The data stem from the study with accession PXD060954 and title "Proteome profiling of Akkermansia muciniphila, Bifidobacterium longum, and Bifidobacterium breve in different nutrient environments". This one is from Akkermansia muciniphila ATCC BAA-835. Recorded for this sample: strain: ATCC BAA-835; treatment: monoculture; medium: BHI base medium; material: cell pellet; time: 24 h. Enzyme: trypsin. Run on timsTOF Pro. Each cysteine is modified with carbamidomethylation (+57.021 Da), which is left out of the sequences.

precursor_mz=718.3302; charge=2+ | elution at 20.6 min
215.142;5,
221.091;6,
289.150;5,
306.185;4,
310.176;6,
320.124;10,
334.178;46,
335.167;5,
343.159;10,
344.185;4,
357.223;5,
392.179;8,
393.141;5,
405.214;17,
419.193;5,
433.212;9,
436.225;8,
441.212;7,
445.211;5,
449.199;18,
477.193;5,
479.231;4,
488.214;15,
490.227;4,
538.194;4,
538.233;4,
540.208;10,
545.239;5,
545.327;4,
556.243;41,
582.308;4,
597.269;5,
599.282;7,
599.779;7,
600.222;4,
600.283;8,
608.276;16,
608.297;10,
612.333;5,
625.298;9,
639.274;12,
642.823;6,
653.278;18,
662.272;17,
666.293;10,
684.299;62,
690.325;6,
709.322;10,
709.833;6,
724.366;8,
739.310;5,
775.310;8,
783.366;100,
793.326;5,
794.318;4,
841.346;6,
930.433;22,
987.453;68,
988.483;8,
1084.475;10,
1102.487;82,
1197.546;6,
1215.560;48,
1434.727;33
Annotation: y2 at 310.18; y3 at 441.21; y4 at 556.24; y5 at 684.30; y6 at 783.37; y6^2+ at 392.18; y7 at 930.43; y8 at 987.45; y9 at 1102.49; y10 at 1215.56; y10^2+ at 608.30; b2 at 221.09; b3 at 334.18; b4 at 449.20; b6 at 653.28; y4-H2O at 538.23; y5-H2O at 666.29; y9-H2O at 1084.48; y10-H2O at 1197.55; y10-H2O^2+ at 599.28; y10-NH3^2+ at 599.78; b5-H2O at 488.21; a3 at 306.19; a6 at 625.30; p-H2O^2+ at 709.32; internal DGF at 320.12; internal VQD at 343.16; internal DGFV at 419.19; internal FVQD at 490.23; internal QDMY at 538.19; y10-NH3^2+ isotope at 600.28
Proposed peptide: GYIDGFVQDMYK (firm, 99%)
PTMs: none | Molecular formula: C66H94N14O20S | Theoretical neutral mass: 1434.6490 Da | Intensity explained: 72% | Bonds covered: 9 of 11 | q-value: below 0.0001 | Protein: Fibronectin type-III domain-containing protein (Amuc_1593, B2ULM6) | Observed mass: 1434.646 Da | Stretches of unproven order: G1-Y2, Y11-K12